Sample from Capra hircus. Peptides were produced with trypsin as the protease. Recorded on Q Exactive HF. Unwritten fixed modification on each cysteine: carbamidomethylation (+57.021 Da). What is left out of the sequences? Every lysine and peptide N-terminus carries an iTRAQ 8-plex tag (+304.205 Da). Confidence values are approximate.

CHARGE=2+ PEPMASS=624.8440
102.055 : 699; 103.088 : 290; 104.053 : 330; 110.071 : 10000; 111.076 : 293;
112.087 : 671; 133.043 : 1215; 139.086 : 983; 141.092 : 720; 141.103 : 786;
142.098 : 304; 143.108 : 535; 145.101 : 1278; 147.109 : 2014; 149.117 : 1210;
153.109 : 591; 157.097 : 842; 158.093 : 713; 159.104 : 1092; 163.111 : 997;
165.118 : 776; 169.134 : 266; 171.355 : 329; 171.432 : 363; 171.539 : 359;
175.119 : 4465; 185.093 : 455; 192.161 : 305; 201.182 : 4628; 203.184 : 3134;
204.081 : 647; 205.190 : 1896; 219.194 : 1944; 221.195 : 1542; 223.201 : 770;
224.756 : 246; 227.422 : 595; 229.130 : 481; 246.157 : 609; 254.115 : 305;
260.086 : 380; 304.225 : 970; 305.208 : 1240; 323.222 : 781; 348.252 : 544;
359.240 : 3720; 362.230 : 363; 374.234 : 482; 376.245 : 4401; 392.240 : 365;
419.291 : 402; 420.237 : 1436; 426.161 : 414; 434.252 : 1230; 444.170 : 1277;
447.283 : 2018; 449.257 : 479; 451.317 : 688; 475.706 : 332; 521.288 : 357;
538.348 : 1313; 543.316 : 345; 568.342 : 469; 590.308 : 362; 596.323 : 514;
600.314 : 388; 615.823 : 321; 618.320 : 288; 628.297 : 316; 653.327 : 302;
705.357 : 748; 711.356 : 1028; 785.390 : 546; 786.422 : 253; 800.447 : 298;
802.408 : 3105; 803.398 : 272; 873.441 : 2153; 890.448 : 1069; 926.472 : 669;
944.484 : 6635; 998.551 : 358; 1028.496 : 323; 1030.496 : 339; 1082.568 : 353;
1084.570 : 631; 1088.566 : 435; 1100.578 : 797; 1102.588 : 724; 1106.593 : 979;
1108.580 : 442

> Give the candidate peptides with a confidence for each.
AAPSSGDLAR (confident)

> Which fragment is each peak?
immonium R-NH3: 112.09
y1-NH3: 158.09
y1: 175.12
y2-NH3: 229.13
y2: 246.16
int. SGD: 260.09
a1: 348.25
y3: 359.24
b1: 376.25
a2: 419.29
int. PSSGD: 444.17
b2: 447.28
y6-H2O: 600.31
y6: 618.32
y7: 705.36
y8-NH3: 785.39
y8: 802.41
y9: 873.44
b7: 890.45

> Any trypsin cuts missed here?
Zero missed sites.

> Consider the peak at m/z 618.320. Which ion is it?
m/z 618.320 is due to y6, that is, the last 6 residues (SGDLAR), charge 1+.

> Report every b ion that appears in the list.
b1, b2 and b7.